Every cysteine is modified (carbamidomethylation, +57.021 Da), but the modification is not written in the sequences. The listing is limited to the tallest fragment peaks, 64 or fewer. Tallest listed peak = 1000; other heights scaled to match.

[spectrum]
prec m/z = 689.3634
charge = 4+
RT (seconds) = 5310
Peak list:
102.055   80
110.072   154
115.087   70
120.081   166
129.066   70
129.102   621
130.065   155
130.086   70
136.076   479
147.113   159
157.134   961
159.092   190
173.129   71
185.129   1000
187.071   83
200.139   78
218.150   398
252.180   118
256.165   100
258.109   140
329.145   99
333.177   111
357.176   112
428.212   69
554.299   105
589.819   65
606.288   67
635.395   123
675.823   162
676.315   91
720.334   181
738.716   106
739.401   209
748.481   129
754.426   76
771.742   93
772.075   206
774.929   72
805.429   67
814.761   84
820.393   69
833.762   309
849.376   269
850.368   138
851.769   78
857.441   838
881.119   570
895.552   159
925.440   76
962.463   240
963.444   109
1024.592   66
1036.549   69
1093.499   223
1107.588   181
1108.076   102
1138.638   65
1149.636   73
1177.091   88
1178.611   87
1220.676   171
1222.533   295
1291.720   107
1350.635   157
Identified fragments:
185.129: b2
157.134: a2
857.441: y23^3
129.102: y1-18
881.119: y24^3
218.150: y2
833.762: y22^3
849.376: y7
962.463: y8
1093.499: y9
772.075: y20^3+i
720.334: y6
1220.676: b12
675.823: y11^2
147.113: y1
1350.635: y11
258.109: int. AGE
357.176: int. IEN
333.177: y3
1291.720: b13
738.716: y19^3
256.165: b3
329.145: int. AAGE
771.742: y20^3
814.761: y21^3
187.071: int. GE
102.055: imm. E
200.139: y2-18
129.066: int. AG
130.086: y1-17
606.288: y5
Proposed peptide: IAAGEVIQRPANAIKEMIENCLDAK, probability 0.99
Mods: only the fixed ones; Precursor mass error: +1.5 ppm; Explained intensity: 66%; Backbone bonds with an ion: 17 of 24; From protein: DNA mismatch repair protein Mlh1 (MLH1, P40692); Position in protein: 19-43

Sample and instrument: The material is from Homo sapiens. Recorded for this sample: extract: whole proteome; method: triplex SILAC (light/medium/heavy), basic reversed-phase fractionation, Q Exactive; silac mix: light DMSO, medium lenalidomide 1 uM, heavy lenalidomide 10 uM; fraction: 06. Digestion protease: trypsin. Tandem mass spectra were obtained by HCD.